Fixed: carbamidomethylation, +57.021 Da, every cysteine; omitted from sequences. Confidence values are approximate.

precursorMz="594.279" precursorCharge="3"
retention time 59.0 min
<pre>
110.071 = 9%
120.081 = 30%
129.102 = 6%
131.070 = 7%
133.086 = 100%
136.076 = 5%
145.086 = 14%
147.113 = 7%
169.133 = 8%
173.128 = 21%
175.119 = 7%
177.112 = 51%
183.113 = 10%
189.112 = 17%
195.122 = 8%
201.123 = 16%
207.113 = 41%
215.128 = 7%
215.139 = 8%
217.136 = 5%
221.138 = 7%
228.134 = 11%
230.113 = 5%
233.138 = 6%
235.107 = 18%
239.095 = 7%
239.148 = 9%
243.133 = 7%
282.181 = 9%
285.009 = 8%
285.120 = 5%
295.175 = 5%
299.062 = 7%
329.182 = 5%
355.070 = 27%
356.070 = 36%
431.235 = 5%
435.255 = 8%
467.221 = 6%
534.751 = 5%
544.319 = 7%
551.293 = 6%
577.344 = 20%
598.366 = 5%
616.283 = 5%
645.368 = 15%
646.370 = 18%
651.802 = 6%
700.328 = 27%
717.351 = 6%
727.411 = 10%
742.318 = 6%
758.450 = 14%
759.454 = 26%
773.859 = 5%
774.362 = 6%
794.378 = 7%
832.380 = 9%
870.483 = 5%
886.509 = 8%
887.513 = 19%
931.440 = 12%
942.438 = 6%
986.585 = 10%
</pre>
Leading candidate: SFFPAYHHQDFTQR
Estimated confidence: 99%
Mods: none | Formula: C83H109N23O22 | Calculated mass: 1779.8118 Da | Cleavages seen: 9 of 13 | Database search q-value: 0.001 | Protein match: Acetyl CoA carboxylase (A0A0F7SL53) | Location: 1177-1190 | Taxon: Phaffia rhodozyma | Cleavage: one end was not made by the enzyme
Assignments: 110.071 imm(H), 120.081 imm(F), 136.076 imm(Y), 175.119 y1, 207.113 a2, 235.107 b2, 467.221 y11^3, 534.751 y8^2, 551.293 y4, 616.283 y9^2, 651.802 y10^2, 700.328 y11^2, 773.859 y12^2, 774.362 y12^2 13C, 794.378 y6, 832.380 b7-18, 931.440 y7

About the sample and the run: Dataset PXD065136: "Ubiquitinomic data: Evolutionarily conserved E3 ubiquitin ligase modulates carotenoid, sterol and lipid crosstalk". The biological source of the sample is Phaffia rhodozyma. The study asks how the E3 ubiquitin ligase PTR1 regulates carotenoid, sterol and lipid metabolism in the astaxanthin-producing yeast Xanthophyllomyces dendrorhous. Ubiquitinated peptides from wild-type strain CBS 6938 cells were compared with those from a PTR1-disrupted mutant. Sample details: strain: CBS 6938; material: cells; time: 12 h culture; extract: K-ε-GG ubiquitin remnant peptide enrichment. Digested with trypsin. Instrument and fragmentation method: Q Exactive HF-X, HCD.